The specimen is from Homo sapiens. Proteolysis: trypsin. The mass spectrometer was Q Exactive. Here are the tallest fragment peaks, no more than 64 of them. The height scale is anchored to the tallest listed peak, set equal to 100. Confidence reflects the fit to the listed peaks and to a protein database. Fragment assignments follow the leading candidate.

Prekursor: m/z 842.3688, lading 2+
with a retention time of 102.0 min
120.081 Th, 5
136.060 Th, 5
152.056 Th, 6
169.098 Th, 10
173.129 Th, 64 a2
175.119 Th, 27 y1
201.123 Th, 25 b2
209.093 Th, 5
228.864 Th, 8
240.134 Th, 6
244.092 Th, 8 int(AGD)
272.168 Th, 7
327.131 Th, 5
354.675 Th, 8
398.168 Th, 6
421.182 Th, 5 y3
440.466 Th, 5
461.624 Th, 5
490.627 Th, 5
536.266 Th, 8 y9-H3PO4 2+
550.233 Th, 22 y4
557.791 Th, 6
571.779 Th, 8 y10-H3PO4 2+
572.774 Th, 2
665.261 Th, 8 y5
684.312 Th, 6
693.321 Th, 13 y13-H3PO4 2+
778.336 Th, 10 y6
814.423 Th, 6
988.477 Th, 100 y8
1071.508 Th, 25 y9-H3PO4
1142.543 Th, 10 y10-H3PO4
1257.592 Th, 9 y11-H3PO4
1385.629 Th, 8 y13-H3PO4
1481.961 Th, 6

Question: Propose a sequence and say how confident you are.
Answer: SIAGDAT[+79.9663]PLLDEMDR
Conf.: firm, 99%

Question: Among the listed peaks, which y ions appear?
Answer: y1, y3, y4, y5, y6 and y8.